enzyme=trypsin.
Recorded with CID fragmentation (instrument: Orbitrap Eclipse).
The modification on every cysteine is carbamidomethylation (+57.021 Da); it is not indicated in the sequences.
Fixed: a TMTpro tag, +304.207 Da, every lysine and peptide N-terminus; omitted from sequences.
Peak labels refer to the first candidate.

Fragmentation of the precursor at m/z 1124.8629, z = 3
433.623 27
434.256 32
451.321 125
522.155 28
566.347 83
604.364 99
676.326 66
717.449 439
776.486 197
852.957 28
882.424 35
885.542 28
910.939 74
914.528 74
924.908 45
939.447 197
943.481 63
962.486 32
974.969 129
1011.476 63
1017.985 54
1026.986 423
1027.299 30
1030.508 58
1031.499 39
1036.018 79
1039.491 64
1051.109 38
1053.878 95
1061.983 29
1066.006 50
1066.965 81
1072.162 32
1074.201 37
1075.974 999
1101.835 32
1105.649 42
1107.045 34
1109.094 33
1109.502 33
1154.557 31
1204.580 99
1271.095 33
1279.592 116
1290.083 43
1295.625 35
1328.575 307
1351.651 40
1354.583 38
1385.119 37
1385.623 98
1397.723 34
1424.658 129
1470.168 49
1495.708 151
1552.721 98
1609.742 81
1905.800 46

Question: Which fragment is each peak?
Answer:
b1	434.256
y1	451.321
y2	566.347
b3	604.364
y9++	676.326
b4	717.449
y4	776.486
y13++	882.424
b6	885.542
y14++	910.939
y15++	939.447
y5	943.481
y16++	974.969
y6	1030.508
y17++	1039.491
y8	1204.580
y22-H3PO4++	1279.592
b9	1295.625
y22++	1328.575
y9	1351.651
y23++	1385.119
y23++ isotope	1385.623
b11-H3PO4	1397.723
b10	1424.658
y25++	1470.168
b11	1495.708
b12	1552.721
b13	1609.742

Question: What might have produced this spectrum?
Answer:
1. EGLLPAS[Phospho]DQEAGGPSDIFSSSS[Phospho]PLDK, probability 0.98

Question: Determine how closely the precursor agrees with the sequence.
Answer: The calculated m/z is 1124.8642, so the error is -1.2 ppm.